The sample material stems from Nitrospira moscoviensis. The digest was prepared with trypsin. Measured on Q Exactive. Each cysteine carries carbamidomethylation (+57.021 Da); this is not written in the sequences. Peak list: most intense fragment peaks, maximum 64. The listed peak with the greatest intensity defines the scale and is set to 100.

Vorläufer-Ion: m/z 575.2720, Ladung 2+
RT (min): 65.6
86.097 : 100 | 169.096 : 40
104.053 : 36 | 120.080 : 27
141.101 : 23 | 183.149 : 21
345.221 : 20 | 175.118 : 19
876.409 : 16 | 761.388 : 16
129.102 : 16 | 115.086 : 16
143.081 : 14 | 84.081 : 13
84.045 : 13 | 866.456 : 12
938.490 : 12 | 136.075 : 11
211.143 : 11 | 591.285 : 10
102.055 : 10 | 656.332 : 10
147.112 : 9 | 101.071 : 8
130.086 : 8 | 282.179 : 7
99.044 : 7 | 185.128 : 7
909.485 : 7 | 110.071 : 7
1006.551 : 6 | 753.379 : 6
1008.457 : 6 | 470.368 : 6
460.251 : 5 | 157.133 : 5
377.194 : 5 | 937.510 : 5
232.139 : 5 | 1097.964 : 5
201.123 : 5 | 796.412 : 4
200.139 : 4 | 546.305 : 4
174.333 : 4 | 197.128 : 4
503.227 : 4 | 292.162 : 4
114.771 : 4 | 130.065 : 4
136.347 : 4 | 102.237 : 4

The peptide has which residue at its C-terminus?
R, that is, arginine.

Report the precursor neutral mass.
The expression (m/z − 1.00728) × 2 evaluates to 1148.529 Da.

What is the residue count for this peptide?
11 residues in total.

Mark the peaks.
175.12 → y1 +R
232.14 → y2 +G
345.22 → y3 +L
460.25 → y4 +D
591.29 → y5 +M
761.39 → y7 +GL
876.41 → y8 +D
143.08 → b2 +AA
115.09 → a2
86.10 → imm. L/I
104.05 → imm. M

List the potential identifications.
AAMDGLMDLGR
Assignment confidence: 99%

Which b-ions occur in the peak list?
b2.

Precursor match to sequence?
theoretical_mz=575.2732; error=-2.1 ppm.

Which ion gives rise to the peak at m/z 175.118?
m/z 175.118 is labelled y1, which refers to the last residue (R), charge 1+.